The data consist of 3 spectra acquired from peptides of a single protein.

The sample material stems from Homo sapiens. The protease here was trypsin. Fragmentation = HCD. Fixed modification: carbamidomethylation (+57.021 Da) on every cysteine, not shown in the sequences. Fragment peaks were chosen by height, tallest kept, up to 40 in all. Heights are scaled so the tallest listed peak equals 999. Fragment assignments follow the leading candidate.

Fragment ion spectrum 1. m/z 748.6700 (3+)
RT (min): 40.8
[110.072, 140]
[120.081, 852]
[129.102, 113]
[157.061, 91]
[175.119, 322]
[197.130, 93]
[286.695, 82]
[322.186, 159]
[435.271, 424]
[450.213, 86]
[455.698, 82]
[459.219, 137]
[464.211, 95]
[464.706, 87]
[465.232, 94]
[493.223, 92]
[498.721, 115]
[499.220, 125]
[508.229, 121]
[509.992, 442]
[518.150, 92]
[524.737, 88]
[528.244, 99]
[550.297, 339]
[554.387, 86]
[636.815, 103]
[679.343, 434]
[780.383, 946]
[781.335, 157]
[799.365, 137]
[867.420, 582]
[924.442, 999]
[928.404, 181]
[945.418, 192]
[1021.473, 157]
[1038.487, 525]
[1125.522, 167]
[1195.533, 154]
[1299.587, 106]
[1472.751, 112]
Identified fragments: y1+ +R 175.119, y2+ +F 322.186, y3+ +L 435.271, y4+ +D 550.297, y5+ +E 679.343, y6+ +T 780.383, y7+ +S 867.420, y8+ +G 924.442, y9+ +N 1038.487, y10+ +S 1125.522, y12+ +SS 1299.587, b8+ 945.418, y9-NH3+ 1021.473, y11-NH3+ 1195.533, b4-NH3+ 493.223, b7-NH3+ 781.335, b8-NH3+ 928.404, b8-H2O++ 464.211, b8-NH3++ 464.706, b9-NH3++ 508.229, immonium H 110.072, immonium F 120.081
Rank 1: QLMHSSNFSSSNGSTEDLFR (99%)

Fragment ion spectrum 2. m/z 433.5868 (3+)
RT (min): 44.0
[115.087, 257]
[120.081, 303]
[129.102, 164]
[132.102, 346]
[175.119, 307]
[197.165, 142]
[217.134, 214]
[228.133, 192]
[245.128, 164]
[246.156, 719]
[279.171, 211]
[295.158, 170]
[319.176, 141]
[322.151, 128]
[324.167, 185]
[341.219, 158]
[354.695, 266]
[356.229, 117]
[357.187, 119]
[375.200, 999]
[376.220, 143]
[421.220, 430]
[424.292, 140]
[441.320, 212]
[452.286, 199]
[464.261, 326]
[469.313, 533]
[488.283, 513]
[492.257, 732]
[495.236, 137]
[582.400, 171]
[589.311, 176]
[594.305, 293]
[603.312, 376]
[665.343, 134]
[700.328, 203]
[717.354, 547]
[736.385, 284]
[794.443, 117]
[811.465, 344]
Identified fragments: y1+ +R 175.119, y2+ +A 246.156, y3+ +E 375.200, y4+ +L 488.283, y5+ +D 603.312, y6+ +N 717.354, b3+ +KIN 356.229, b4+ +L 469.313, b5+ +L 582.400, b7+ +ND 811.465, y3-H2O+ 357.187, y6-NH3+ 700.328, b4-NH3+ 452.286, b7-NH3+ 794.443, a4+ 441.320, int(IN) 228.133, int(INL) 341.219
Rank 1: KINLLNDLEAR (99%)

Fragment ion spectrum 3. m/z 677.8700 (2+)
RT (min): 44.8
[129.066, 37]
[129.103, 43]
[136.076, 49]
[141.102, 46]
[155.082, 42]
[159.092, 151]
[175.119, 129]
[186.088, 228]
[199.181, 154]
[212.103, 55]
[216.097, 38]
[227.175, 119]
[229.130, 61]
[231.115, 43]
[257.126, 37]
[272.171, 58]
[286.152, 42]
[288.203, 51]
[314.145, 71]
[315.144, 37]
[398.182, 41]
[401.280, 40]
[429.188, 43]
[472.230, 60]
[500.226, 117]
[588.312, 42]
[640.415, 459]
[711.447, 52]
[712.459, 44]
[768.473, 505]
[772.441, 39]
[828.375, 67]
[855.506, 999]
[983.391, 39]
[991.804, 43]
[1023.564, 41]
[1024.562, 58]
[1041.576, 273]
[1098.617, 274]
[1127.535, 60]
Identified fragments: y1+ +R 175.119, y2+ +L 288.203, y6+ 640.415, y7+ +A 711.447, y8+ +G 768.473, y9+ +S 855.506, y10+ +W 1041.576, y11+ +G 1098.617, b2+ +AG 129.066, b3+ +G 186.088, b4+ +A 257.126, b5+ +G 314.145, b6+ +W 500.226, y10-H2O+ 1023.564, y10-NH3+ 1024.562, a4+ 229.130, a5+ 286.152, a6+ 472.230, int(LL-CO) 199.181, int(SGA) 216.097, int(LL) 227.175, int(AGW) 315.144, immonium W 159.092
Rank 1: AGGAGWSGAPAALLR (90%)

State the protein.
Rab11 family-interacting protein 4 (RAB11FIP4, Q86YS3).

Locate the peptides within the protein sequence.
AGGAGWSGAPAALLR (2-16), KINLLNDLEAR (280-290), QLMHSSNFSSSNGSTEDLFR (311-330).

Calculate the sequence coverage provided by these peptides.
A total of 46 of 637 residues (7%).